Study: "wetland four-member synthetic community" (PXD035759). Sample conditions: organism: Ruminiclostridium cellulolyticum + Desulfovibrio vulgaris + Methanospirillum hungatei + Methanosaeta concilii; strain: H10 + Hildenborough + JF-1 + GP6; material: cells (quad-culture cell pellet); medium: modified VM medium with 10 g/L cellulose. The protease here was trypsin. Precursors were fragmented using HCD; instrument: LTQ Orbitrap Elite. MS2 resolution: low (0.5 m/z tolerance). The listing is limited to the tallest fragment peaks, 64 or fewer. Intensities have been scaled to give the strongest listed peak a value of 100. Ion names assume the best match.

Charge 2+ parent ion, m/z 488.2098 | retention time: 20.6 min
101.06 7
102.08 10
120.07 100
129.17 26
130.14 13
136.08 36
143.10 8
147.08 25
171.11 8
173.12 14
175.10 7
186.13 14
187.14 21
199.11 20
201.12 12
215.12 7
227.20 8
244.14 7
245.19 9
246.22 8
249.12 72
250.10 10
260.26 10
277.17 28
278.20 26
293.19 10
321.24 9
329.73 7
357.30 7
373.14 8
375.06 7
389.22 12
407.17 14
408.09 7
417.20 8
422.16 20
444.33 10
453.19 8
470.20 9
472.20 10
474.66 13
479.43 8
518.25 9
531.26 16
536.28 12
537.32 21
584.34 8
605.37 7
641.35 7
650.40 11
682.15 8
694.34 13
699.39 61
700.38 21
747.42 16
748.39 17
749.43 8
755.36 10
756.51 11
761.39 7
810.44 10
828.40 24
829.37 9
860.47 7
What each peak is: y1 +K 147.08, y2 +M 278.20, y3 +E 407.17, y4 +E 536.28, y5 +Y 699.39, y6 +E 828.40, b2 +FE 277.17, y1-H2O 129.17, y3-H2O 389.22, y4-H2O 518.25, b3-H2O 422.16, a2 249.12, prec-H2O++ 479.43, immonium Y 136.08, y5 M+1 700.38
Best match: FEYEEMK
Certainty: confident, 99%
Calculated monoisotopic mass: 974.4055 Da; Share of listed intensity explained: 40%; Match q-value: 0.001; Protein: DivIVA family protein (Ccel_0600, B8I757); Residues: 116-122; Taxon: Ruminiclostridium cellulolyticum; Precursor neutral mass: 974.405 Da; Order not fixed by the main ion series: none